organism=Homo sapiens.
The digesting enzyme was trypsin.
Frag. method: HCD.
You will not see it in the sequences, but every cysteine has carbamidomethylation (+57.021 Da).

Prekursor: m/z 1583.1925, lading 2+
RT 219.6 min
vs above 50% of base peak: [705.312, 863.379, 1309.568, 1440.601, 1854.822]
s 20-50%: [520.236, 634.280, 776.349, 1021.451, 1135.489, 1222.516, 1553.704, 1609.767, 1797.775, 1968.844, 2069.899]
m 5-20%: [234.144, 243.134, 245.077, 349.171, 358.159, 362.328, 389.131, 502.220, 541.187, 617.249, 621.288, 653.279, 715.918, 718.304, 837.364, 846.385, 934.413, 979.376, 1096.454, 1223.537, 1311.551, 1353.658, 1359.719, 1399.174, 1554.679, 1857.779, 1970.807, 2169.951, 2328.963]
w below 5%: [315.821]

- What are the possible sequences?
  GSDELFSTCVTNGPFIMSSNSASAANGNDSK (99%)

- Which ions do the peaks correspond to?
  y_15 (1440.601) | y_14 (1309.568) | y_19 (1854.822) | y_7 (705.312) | y_9 (863.379) | y_5 (520.236) | y_6 (634.280) | y_8 (776.349) | y_18 (1797.775) | y_20 (1968.844) | y_11 (1021.451) | y_21 (2069.899) | y_12 (1135.489) | y_13 (1222.516) | y_16 (1553.704) | b_10 (1096.454) | y_10 (934.413) | int DEL (358.159) | y_30++ (1554.679) | b_7-H2O (718.304) | b_12 (1311.551) | y_3 (349.171) | y_2 (234.144) | y_6-NH3 (617.249) | b_8 (837.364) | int EL (243.134) | b_5 (502.220) | b_9-H2O (979.376) | b_4 (389.131) | int DE (245.077)